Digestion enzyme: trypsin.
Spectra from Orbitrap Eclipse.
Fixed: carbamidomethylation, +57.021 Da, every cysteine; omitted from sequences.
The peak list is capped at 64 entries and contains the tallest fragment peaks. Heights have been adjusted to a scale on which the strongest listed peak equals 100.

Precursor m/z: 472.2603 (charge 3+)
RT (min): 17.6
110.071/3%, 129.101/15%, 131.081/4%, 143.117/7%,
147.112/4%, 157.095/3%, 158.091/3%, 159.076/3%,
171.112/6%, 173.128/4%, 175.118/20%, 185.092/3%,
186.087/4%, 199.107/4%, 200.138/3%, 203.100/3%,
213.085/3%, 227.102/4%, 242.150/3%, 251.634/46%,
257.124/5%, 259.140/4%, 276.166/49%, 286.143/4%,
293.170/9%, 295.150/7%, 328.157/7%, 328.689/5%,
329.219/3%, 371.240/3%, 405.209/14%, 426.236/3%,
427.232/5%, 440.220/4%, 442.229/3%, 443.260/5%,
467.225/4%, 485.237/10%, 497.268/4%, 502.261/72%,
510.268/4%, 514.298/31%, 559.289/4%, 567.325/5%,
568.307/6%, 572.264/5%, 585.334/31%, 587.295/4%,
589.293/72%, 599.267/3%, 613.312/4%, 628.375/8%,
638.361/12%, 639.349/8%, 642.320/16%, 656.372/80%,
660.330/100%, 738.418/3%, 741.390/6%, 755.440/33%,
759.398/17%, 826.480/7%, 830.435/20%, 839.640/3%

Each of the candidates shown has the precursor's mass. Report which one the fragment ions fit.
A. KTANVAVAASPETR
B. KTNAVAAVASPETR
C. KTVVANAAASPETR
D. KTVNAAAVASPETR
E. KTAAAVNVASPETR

Answer: D
In terms of matched b and y ions, the counts are 14 for A, 17 for B, 11 for C, 19 for D and 14 for E.

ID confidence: secure
Explained peaks: 131.081 int(AS-CO) | 143.117 int(AV-CO) | 157.095 int(SP-CO) | 158.091 y1-NH3 | 159.076 int(AS) | 171.112 int(AV) | 175.118 y1 | 185.092 int(SP) | 186.087 int(NA) | 199.107 int(PE-CO) | 227.102 int(PE) | 242.150 int(AAV) | 251.634 y4 2+ | 257.124 int(NAA) | 259.140 y2-NH3 | 276.166 y2 | 286.143 y5-H2O 2+ | 293.170 b6 2+ | 295.150 y5 2+ | 328.689 b7 2+ | 329.219 b3 | 405.209 y3 | 426.236 b4-NH3 | 443.260 b4 | 485.237 y4-NH3 | 497.268 b5-NH3 | 502.261 y4 | 514.298 b5 | 567.325 b6-H2O | 568.307 b6-NH3 | 572.264 y5-NH3 | 585.334 b6 | 589.293 y5 | 628.375 a7 | 638.361 b7-H2O | 639.349 b7-NH3 | 642.320 y6-H2O | 656.372 b7 | 660.330 y6 | 738.418 b8-NH3 | 741.390 y7-H2O | 755.440 b8 | 759.398 y7 | 826.480 b9 | 830.435 y8